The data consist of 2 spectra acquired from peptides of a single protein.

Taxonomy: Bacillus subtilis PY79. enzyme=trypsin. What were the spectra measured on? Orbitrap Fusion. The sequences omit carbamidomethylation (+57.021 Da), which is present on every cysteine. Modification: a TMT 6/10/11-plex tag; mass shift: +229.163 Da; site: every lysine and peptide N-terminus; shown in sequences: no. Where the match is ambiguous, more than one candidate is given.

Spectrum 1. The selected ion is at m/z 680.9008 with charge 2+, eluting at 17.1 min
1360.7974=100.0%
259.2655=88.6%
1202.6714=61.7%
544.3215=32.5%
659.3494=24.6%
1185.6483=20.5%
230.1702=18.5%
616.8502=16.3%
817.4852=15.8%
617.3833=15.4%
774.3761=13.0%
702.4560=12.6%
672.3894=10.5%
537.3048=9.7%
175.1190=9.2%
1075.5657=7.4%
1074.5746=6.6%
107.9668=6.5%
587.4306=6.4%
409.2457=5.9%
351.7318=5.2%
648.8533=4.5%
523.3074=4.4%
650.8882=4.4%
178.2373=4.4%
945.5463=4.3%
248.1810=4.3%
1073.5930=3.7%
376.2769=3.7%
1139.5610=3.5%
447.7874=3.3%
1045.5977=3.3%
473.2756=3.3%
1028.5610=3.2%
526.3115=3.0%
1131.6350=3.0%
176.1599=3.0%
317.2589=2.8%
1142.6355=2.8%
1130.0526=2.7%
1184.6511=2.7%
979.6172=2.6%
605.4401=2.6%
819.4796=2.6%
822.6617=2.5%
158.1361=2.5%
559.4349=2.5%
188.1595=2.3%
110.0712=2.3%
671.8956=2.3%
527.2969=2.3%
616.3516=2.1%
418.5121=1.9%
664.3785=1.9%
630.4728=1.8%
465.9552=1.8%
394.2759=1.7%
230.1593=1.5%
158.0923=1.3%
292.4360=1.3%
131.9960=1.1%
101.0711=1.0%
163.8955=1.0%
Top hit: KN[Deamidated]DQQIR [secure]
Fragment ions: 175.12 y1 | 544.32 y4 | 659.35 y5 | 774.38 y6 | 587.43 b1 | 702.46 b2 | 817.49 b3 | 945.55 b4 | 473.28 b4^2 | 1073.59 b5 | 537.30 b5^2 | 158.09 y1-NH3 | 526.31 y4-H2O | 527.30 y4-NH3 | 559.43 a1 | 671.90 prec-H2O^2 | 672.39 prec-NH3^2 | 1360.80 prec | 101.07 imm. Q | 230.17 whole tag

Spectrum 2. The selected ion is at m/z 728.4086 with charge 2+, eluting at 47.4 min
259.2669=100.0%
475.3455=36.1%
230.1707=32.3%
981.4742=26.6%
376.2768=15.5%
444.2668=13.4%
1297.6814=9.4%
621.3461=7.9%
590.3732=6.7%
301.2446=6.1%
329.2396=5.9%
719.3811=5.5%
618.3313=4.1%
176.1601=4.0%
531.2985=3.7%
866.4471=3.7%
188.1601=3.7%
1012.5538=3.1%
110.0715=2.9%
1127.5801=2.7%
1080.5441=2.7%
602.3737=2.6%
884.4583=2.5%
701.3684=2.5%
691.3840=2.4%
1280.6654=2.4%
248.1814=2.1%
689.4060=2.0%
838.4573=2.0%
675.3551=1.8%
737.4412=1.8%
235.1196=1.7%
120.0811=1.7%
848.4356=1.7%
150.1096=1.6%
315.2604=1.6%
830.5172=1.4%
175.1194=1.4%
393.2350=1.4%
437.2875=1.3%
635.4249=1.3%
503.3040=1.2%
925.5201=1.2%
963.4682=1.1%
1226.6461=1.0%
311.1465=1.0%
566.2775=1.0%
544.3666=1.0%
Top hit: VDSSTFN[Deamidated]VK [secure]
Fragment ions: 376.28 y1 | 475.35 y2 | 590.37 y3 | 737.44 y4 | 925.52 y6 | 1012.55 y7 | 1127.58 y8 | 329.24 b1 | 444.27 b2 | 531.30 b3 | 618.33 b4 | 719.38 b5 | 866.45 b6 | 981.47 b7 | 1080.54 b8 | 701.37 b5-H2O | 848.44 b6-H2O | 963.47 b7-H2O | 301.24 a1 | 503.30 a3 | 691.38 a5 | 838.46 a6 | 120.08 imm. F | 230.17 whole tag

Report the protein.
Large ribosomal subunit protein uL1 (rplA, Q06797).

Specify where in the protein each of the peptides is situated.
KNDQQIR (54-60), VDSSTFNVK (224-232).

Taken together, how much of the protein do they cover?
16 of the 232 residues, or 7%.